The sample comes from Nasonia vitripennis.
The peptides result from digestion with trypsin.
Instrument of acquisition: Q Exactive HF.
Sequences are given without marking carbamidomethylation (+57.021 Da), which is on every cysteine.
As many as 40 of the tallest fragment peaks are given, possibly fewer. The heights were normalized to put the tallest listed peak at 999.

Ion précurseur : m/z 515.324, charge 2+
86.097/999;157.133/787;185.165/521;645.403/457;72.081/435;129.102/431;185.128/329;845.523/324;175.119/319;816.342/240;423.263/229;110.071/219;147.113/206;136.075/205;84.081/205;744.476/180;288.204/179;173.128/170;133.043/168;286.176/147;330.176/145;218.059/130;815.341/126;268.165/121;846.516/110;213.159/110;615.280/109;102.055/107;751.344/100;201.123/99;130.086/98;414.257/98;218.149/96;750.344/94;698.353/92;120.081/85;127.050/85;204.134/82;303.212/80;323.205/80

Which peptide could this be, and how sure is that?
ALTVTQIKR
Conf.: very high, 99%

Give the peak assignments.
- imm. L/I, 86.097
- a2, 157.133
- y5, 645.403
- imm. V, 72.081
- b2, 185.128
- y7, 845.523
- y1, 175.119
- y7++, 423.263
- imm. K-NH3, 84.081
- y6, 744.476
- int TV-CO, 173.128
- b3, 286.176
- b3-H2O, 268.165
- int TV, 201.123
- y7-H2O++, 414.257
- y2, 303.212
- y5++, 323.205

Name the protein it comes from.
serine--tRNA ligase (100114394, A0A7M7G4X7), residues 99 to 107.

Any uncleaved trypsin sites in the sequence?
Count: 1. Location: after K8.